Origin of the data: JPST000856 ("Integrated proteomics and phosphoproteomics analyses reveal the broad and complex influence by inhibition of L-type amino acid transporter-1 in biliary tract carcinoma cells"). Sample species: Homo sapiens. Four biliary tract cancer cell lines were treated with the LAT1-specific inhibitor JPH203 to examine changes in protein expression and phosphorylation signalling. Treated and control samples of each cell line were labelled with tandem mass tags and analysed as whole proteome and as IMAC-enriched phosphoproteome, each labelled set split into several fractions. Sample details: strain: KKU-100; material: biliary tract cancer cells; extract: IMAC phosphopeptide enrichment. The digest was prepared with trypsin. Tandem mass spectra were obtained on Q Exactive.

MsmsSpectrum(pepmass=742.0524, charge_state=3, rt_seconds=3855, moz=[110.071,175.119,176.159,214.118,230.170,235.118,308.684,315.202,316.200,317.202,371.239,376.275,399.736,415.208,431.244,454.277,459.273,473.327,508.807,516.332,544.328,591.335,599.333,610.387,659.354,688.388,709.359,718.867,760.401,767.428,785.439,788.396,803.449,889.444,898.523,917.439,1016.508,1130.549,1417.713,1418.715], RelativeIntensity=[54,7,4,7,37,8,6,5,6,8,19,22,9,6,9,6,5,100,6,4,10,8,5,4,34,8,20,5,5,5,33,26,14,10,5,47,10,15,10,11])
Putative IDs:
1. [TMT6plex]-ETRIS[Phospho]FVEEDVHPK[TMT6plex] (confidence 85%)
Mods: a TMT 6/10/11-plex tag on the N-terminus, phosphorylation on S5 and a TMT 6/10/11-plex tag on K14; Formula: C90[13C]8H157N22[15N]2O32P; Calculated mass: 2223.1342 Da; Precursor error: +0.5 ppm; Matched intensity: 48%; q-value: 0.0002; Protein match: Protein ELYS (AHCTF1, Q8WYP5); Position in protein: 1228-1241; Stretches of unproven order: E1-R3, I4-V11
Assigned peaks: 110.071 -> H immonium, 230.170 -> intact tag, 308.684 -> b3++, 371.239 -> int TRI, 376.275 -> y1+, 399.736 -> b5-H3PO4++, 473.327 -> y2+, 599.333 -> b3-NH3+, 610.387 -> y3+, 709.359 -> b10-H3PO4++, 1417.713 -> b10-H3PO4+, 1418.715 -> b10-H3PO4+ M+1